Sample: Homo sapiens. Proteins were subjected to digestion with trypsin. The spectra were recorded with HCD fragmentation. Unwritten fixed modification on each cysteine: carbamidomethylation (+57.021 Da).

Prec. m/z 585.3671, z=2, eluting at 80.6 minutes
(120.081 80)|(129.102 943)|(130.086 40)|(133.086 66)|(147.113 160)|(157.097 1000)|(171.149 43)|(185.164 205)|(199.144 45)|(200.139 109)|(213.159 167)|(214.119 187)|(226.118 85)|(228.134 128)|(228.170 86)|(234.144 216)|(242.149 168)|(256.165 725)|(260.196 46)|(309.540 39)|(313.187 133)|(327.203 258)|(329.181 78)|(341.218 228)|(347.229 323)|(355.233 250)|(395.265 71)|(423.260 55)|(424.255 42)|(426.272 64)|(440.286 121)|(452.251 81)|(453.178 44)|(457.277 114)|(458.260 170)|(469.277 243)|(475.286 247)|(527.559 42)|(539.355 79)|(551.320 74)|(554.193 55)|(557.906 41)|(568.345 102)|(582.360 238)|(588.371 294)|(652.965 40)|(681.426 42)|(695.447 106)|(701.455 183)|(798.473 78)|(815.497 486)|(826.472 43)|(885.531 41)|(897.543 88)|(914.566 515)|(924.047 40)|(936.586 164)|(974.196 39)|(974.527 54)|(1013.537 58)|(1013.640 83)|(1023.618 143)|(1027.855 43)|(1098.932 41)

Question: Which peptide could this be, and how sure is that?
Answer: [Carbamyl]-LVVNLLQLSK
Confidence in the match: confident, 99%

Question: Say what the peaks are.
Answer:
ion	m/z
a1	129.102
y1-NH3	130.086
y1	147.113
b1	157.097
int VV-CO	171.149
int VV	199.144
int NL-CO	200.139
int VN	214.119
int NL	228.134
a2	228.170
y2	234.144
int LQ	242.149
b2	256.165
int VVN	313.187
int VNL	327.203
int QLS	329.181
int NLL	341.218
y3	347.229
b3	355.233
int VVNL	426.272
int VNLL	440.286
b4-NH3	452.251
y4-H2O	457.277
y4-NH3	458.260
b4	469.277
y4	475.286
b5	582.360
y5	588.371
b6	695.447
y6	701.455
y7-NH3	798.473
y7	815.497
y8-NH3	897.543
y8	914.566
b8	936.586
y9	1013.640
b9	1023.618

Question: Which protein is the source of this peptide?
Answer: Serine-protein kinase ATM (ATM, Q13315), residues 1647 to 1656.